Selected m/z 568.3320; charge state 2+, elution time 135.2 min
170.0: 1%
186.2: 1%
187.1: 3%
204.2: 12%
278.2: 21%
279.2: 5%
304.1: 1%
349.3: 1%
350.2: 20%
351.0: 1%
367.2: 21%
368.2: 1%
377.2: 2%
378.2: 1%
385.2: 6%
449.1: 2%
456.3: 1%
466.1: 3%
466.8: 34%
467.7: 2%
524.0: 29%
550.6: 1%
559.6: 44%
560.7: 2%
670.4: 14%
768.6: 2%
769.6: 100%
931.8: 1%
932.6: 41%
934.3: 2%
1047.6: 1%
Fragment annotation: 204.2: y2 +NA, 367.2: y3 +Y, 466.1: y4 +V, 670.4: b4, 769.6: b5 +V, 932.6: b6 +Y, 187.1: y2-NH3, 350.2: y3-NH3, 559.6: prec-H2O(2+), 368.2: y3 13C
Best match: (+229.16)-IIDVVYNA (confidence 99%)
Modifications: a TMT 6/10/11-plex tag on the N-terminus
Calculated monoisotopic mass: 1134.6488 Da
Mass error: +0.6 ppm
Explained intensity: 69%
Backbone bonds with an ion: 3 of 7
Organism: Paratrimastix pyriformis
Observed mass: 1134.649 Da

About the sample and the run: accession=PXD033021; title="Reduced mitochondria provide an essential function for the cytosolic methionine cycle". Species of origin: Paratrimastix pyriformis. The sample: material: cells; tmt channels: differential centrifugation subcellular fractions (LOPIT). Proteolytic enzyme: trypsin. Mass spectrometer: Orbitrap Fusion. Fragmentation method: CID. Fragments were measured at unit resolution, so match them within 0.5 m/z.